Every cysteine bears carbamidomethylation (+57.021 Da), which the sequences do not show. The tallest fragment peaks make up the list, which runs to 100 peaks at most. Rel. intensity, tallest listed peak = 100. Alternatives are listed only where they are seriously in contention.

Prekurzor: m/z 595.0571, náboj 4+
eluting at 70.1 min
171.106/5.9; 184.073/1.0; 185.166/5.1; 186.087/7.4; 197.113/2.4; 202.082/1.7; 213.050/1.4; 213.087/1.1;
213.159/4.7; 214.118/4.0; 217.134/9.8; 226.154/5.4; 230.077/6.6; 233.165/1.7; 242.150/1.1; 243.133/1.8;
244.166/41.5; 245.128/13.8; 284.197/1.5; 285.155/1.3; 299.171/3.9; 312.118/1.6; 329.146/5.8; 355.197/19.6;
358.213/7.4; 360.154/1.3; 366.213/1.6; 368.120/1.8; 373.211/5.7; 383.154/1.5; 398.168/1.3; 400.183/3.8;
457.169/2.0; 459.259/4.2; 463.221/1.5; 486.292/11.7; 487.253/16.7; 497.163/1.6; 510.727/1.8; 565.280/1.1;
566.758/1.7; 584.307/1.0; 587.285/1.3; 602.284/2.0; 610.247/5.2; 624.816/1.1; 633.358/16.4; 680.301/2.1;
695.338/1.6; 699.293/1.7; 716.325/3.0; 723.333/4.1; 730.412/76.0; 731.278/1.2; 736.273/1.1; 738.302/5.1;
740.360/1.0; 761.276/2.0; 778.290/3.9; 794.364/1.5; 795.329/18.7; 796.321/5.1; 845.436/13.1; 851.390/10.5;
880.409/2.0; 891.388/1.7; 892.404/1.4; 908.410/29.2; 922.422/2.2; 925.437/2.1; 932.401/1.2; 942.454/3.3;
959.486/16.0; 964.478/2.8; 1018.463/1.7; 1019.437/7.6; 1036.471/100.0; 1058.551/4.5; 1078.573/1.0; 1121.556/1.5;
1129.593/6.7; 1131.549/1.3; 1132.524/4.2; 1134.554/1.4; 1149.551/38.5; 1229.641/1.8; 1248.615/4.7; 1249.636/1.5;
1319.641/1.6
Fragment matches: 244.166 = y2 | 373.211 = y3 | 486.292 = y4 | 633.358 = y5 | 730.412 = y6 | 845.436 = y7 | 959.486 = y8 | 1058.551 = y9 | 1129.593 = y10 | 186.087 = b2 | 299.171 = b3 | 565.280 = b5 | 680.301 = b6 | 795.329 = b7 | 398.168 = b7²⁺ | 908.410 = b8 | 1036.471 = b9 | 1149.551 = b10 | 1248.615 = b11 | 624.816 = b11²⁺ | 226.154 = y2-H2O | 355.197 = y3-H2O | 942.454 = y8-NH3 | 778.290 = b7-NH3 | 891.388 = b8-NH3 | 1018.463 = b9-H2O | 1019.437 = b9-NH3 | 1131.549 = b10-H2O | 1132.524 = b10-NH3 | 1121.556 = a10 | 185.166 = internal IV-CO | 202.082 = internal ND-CO | 213.087 = internal DP | 213.159 = internal IV | 214.118 = internal VN | 217.134 = internal PF-CO | 230.077 = internal ND | 242.150 = internal IQ | 243.133 = internal IE | 245.128 = internal PF | 284.197 = internal IVA | 285.155 = internal AVN | 329.146 = internal VND | 358.213 = internal PFI | 360.154 = internal DPF | 368.120 = internal HDD | 400.183 = internal AVND | 487.253 = internal PFIE | 497.163 = internal EHDD | 584.307 = internal PFIEP
Proposed peptide: NAIEHDDIQIVAVNDPFIEPK
P(correct): 99%
PTMs: none; Elemental formula: C106H165N27O35; Precursor mass error: +1.3 ppm; Intensity explained: 85%; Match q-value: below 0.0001; Organism: Sordaria macrospora

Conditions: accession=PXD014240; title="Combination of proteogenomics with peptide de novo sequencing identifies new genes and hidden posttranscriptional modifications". Sample organism: Sordaria macrospora. The sample: strain: R19027 (wild type); genotype: wild type; genome: PRJNA391581; material: mycelium; time: 7 days; medium: BMM liquid medium; method: trypsin digestion, pH 8. Enzyme used for proteolysis: trypsin.